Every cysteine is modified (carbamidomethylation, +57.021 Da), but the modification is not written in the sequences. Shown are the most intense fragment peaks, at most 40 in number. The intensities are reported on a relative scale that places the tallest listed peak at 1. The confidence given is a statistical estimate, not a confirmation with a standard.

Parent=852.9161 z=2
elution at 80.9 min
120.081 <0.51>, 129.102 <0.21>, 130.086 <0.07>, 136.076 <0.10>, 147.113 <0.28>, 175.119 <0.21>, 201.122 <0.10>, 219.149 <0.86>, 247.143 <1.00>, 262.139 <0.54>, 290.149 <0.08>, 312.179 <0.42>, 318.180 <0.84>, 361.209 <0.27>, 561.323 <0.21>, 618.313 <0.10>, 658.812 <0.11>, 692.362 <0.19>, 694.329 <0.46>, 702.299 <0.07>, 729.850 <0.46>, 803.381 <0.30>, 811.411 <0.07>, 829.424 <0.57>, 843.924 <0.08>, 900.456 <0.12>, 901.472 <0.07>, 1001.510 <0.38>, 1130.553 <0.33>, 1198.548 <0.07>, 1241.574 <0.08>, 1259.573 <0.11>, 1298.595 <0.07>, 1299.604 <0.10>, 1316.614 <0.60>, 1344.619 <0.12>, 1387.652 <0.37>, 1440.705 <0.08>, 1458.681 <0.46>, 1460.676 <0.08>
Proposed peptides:
1. VFAAGEETAHMSLVDK (prob. 0.99)
Chemical formula: C74H117N19O25S | Calculated mass: 1703.8189 Da | Explained intensity: 87% | Bonds covered: 13 of 15 | Protein: Replication factor C subunit 1 (RFC1, P35251) | Species: Homo sapiens | Order not fixed by the main ion series: G5-E6, S12-L13
Annotation:
  120.081 imm. F
  129.102 y1-H2O
  130.086 y1-NH3
  147.113 y1
  201.122 int. SL
  219.149 a2
  247.143 b2
  262.139 y2
  290.149 int. FAA
  318.180 b3
  361.209 y3
  561.323 y5
  658.812 y12^2+
  692.362 y6
  694.329 y13^2+
  729.850 y14^2+
  803.381 y15^2+
  811.411 y7-H2O
  829.424 y7
  900.456 y8
  1001.510 y9
  1130.553 y10
  1241.574 y11-H2O
  1298.595 y12-H2O
  1299.604 y12-NH3
  1316.614 y12
  1344.619 b13
  1387.652 y13
  1458.681 y14

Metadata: Sample: Homo sapiens. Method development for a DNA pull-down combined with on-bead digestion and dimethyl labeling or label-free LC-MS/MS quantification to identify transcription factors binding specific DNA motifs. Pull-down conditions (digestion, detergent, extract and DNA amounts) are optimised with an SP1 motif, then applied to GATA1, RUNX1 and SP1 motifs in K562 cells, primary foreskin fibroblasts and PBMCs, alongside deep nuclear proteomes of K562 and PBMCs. Recorded for this sample: strain: K562; treatment: none (nuclear proteome); extract: nuclear extract, FASP digest; method: label-free, SAX fractionation; fraction: SAX pH 6. The proteins were cleaved with trypsin. Fragmented by HCD.